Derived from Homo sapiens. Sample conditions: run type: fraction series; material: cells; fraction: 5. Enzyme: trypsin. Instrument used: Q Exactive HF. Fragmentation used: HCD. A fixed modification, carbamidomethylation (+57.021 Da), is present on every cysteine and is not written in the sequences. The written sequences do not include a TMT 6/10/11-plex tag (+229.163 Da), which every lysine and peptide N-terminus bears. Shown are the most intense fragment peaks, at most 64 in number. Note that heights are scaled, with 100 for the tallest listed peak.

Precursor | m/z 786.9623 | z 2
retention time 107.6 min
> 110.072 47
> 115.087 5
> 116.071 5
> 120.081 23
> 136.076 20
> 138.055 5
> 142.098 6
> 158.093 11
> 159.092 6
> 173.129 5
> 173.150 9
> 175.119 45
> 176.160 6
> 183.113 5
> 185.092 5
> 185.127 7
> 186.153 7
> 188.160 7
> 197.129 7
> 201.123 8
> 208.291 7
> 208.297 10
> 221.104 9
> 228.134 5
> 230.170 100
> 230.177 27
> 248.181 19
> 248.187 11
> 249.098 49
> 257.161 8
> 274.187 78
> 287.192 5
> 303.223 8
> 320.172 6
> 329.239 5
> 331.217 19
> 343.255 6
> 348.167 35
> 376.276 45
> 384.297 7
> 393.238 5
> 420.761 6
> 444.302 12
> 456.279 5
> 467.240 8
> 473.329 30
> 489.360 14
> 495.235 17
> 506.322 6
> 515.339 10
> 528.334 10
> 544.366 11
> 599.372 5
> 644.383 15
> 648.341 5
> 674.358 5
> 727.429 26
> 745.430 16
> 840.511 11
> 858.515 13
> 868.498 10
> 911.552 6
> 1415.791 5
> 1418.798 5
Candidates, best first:
  TLAETLVNLDVR [secure, 99%]
Mods: only the fixed ones
Molecular formula: C66[13C]4H122N17[15N]O22
Theoretical neutral mass: 1571.9086 Da
Bond coverage: 8 of 11
From protein: Serine/threonine-protein phosphatase 6 regulatory ankyrin repeat subunit C (ANKRD52, Q8NB46)
Precursor neutral mass: 1571.910 Da
Stretches of unproven order: V7-D10
Fragment assignments:
230.170: cleaved tag
274.187: y2
175.119: y1
331.217: b1
745.430: b5
644.383: b4
858.515: b6
444.302: b2
840.511: b6-H2O
158.093: y1-NH3
515.339: b3
303.223: a1
257.161: y2-NH3